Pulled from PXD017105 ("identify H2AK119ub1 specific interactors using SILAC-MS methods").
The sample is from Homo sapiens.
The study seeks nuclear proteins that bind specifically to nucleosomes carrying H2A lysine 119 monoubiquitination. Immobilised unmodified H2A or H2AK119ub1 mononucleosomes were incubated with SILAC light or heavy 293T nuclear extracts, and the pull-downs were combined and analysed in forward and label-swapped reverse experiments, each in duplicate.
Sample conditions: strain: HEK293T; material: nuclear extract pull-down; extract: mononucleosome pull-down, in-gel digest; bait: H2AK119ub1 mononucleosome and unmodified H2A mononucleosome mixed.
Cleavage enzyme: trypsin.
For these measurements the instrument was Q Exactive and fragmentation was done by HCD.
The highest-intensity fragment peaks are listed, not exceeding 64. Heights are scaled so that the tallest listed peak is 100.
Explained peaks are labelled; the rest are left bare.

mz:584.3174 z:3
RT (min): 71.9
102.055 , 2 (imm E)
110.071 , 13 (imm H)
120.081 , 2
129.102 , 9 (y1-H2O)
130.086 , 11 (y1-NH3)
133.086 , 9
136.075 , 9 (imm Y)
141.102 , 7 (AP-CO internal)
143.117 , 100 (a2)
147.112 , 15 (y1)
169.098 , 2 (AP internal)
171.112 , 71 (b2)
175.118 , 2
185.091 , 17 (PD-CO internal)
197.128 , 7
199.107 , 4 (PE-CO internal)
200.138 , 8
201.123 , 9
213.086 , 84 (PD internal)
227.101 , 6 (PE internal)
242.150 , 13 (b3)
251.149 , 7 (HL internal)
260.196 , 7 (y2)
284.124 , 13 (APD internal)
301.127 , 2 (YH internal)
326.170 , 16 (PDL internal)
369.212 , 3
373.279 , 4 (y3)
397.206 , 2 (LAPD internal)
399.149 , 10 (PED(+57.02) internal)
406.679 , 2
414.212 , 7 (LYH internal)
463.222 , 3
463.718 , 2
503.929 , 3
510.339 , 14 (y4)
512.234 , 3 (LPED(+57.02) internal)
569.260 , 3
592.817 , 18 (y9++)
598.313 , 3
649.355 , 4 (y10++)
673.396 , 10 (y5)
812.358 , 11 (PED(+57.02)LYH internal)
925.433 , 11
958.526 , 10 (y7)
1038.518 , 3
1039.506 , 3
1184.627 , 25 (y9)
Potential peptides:
- GLAPDLPED(+57.02)LYHLIK: 0.70
- something else: 0.30
Measured neutral mass: 1749.930 Da